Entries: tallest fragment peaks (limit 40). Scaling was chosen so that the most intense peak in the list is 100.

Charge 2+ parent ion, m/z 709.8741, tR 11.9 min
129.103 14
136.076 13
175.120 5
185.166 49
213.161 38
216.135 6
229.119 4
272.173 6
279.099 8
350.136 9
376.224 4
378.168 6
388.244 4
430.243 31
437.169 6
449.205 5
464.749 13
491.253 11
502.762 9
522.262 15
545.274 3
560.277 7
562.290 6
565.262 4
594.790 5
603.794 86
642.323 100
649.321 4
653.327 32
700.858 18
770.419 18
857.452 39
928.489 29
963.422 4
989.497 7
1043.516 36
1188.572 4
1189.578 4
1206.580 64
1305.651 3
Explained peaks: 136.076 [imm. Y] | 175.120 [y(1)] | 185.166 [a(2)] | 213.161 [b(2)] | 216.135 [SK internal] | 272.173 [y(2)] | 279.099 [YD internal] | 350.136 [YDA internal] | 376.224 [b(3)] | 378.168 [VYD internal] | 430.243 [y(4)] | 437.169 [YDAS internal] | 449.205 [VYDA internal] | 464.749 [y(9)++] | 491.253 [b(4)] | 522.262 [y(10)++] | 545.274 [y(5)] | 562.290 [b(5)] | 594.790 [y(11)-H2O++] | 603.794 [y(11)++] | 642.323 [y(6)] | 649.321 [b(6)] | 653.327 [y(12)++] | 770.419 [y(7)] | 857.452 [y(8)] | 928.489 [y(9)] | 989.497 [b(9)] | 1043.516 [y(10)] | 1188.572 [y(11)-H2O] | 1189.578 [y(11)-H2O iso1] | 1206.580 [y(11)] | 1305.651 [y(12)]
Candidates:
- IVYDASKPDGTPR (prob. 0.99)
Elemental formula: C62H99N17O21; Calculated mass: 1417.7201 Da; Mass error: +9.5 ppm; Intensity explained: 91%; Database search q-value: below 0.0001; Protein's organism: Nitratidesulfovibrio vulgaris; Precursor neutral mass: 1417.734 Da; Stretches of unproven order: G10-T11

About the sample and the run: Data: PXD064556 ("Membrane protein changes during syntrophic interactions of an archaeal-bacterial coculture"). Species listed for the study: Nitratidesulfovibrio vulgaris str. Hildenborough and Methanococcus maripaludis S2. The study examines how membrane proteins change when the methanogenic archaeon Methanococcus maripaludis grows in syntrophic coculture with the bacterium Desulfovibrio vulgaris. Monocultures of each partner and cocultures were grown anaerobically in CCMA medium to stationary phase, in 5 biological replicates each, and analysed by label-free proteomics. Recorded for this sample: material: whole cells; medium: CCMA medium, anaerobic, 37 °C; time: stationary phase. Enzyme used for proteolysis: trypsin. Fragment spectra were generated by HCD and measured on Orbitrap Exploris 480.